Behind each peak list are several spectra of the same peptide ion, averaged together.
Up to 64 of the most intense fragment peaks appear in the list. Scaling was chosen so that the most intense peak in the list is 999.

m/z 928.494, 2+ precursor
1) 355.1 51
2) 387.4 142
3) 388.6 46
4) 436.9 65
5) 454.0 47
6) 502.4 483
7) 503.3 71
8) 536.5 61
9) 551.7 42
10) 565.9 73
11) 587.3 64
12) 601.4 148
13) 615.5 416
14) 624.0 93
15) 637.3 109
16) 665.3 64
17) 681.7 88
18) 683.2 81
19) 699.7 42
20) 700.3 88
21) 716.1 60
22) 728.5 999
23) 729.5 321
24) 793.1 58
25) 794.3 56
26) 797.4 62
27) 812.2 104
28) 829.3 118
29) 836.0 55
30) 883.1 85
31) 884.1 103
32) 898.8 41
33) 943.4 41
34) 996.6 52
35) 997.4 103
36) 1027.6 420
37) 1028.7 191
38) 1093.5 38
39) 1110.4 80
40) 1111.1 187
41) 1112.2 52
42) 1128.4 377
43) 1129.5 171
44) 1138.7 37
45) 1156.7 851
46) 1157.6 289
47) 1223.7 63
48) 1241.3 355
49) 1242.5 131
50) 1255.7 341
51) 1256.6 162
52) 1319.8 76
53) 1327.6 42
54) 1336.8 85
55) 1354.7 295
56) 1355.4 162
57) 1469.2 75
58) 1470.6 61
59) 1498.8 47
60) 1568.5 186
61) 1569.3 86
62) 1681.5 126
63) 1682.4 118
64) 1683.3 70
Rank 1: IDENEVELWIIDVIR, probability 0.98
Bond coverage: 8 of 14
Species: Schizosaccharomyces pombe
Annotated peaks:
1) 355.1 51 <unassigned>
2) 387.4 142 <y3>
3) 388.6 46 <unassigned>
4) 436.9 65 <unassigned>
5) 454.0 47 <b4-H2O>
6) 502.4 483 <y4>
7) 503.3 71 <y4 isotope>
8) 536.5 61 <unassigned>
9) 551.7 42 <unassigned>
10) 565.9 73 <unassigned>
11) 587.3 64 <unassigned>
12) 601.4 148 <b5>
13) 615.5 416 <y5>
14) 624.0 93 <unassigned>
15) 637.3 109 <unassigned>
16) 665.3 64 <unassigned>
17) 681.7 88 <unassigned>
18) 683.2 81 <b6-NH3>
19) 699.7 42 <unassigned>
20) 700.3 88 <b6>
21) 716.1 60 <unassigned>
22) 728.5 999 <y6>
23) 729.5 321 <y6 isotope>
24) 793.1 58 <unassigned>
25) 794.3 56 <unassigned>
26) 797.4 62 <unassigned>
27) 812.2 104 <b7-NH3>
28) 829.3 118 <b7>
29) 836.0 55 <unassigned>
30) 883.1 85 <unassigned>
31) 884.1 103 <unassigned>
32) 898.8 41 <unassigned>
33) 943.4 41 <unassigned>
34) 996.6 52 <unassigned>
35) 997.4 103 <unassigned>
36) 1027.6 420 <y8>
37) 1028.7 191 <y8 isotope>
38) 1093.5 38 <unassigned>
39) 1110.4 80 <b9-H2O>
40) 1111.1 187 <unassigned>
41) 1112.2 52 <unassigned>
42) 1128.4 377 <b9>
43) 1129.5 171 <b9 isotope>
44) 1138.7 37 <y9-H2O>
45) 1156.7 851 <y9>
46) 1157.6 289 <y9 isotope>
47) 1223.7 63 <b10-H2O>
48) 1241.3 355 <b10>
49) 1242.5 131 <b10 isotope>
50) 1255.7 341 <y10>
51) 1256.6 162 <y10 isotope>
52) 1319.8 76 <unassigned>
53) 1327.6 42 <unassigned>
54) 1336.8 85 <b11-H2O>
55) 1354.7 295 <b11>
56) 1355.4 162 <unassigned>
57) 1469.2 75 <unassigned>
58) 1470.6 61 <unassigned>
59) 1498.8 47 <y12>
60) 1568.5 186 <unassigned>
61) 1569.3 86 <unassigned>
62) 1681.5 126 <unassigned>
63) 1682.4 118 <unassigned>
64) 1683.3 70 <unassigned>

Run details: organism=Schizosaccharomyces pombe. Fragmentation | CID. Fragment masses are of low resolution, good to about 0.5 m/z.